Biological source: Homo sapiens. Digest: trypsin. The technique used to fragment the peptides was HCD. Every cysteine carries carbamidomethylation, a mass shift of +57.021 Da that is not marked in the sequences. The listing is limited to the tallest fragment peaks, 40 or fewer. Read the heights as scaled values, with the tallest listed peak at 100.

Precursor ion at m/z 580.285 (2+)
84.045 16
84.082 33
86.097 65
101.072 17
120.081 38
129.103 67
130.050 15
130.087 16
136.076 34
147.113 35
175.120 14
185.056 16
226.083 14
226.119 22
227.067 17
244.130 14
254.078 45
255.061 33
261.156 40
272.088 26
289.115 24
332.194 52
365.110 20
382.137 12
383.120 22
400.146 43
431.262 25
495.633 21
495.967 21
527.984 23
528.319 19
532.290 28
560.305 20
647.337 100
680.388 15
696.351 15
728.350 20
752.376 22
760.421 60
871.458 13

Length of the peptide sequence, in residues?
10 residues in total.

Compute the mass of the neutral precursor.
With 1.00728 as the proton mass, (m/z − 1.00728) × 2 = 1158.555 Da.

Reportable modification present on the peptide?
Yes (acetylation on the N-terminus).

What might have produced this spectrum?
{"[Acetyl]-DNQLSEVANK": "secure, 99%"}

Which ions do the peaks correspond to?
mz,ion
84.045,imm. E-H2O
84.082,imm. K-NH3
86.097,imm. L/I
101.072,imm. Q
129.103,y(1)-H2O
130.050,a(1)
130.087,y(1)-NH3
147.113,y(1)
244.130,y(2)-NH3
254.078,b(2)-H2O
255.061,b(2)-NH3
261.156,y(2)
272.088,b(2)
332.194,y(3)
382.137,b(3)-H2O
383.120,b(3)-NH3
400.146,b(3)
431.262,y(4)
560.305,y(5)
647.337,y(6)
760.421,y(7)
871.458,y(8)-NH3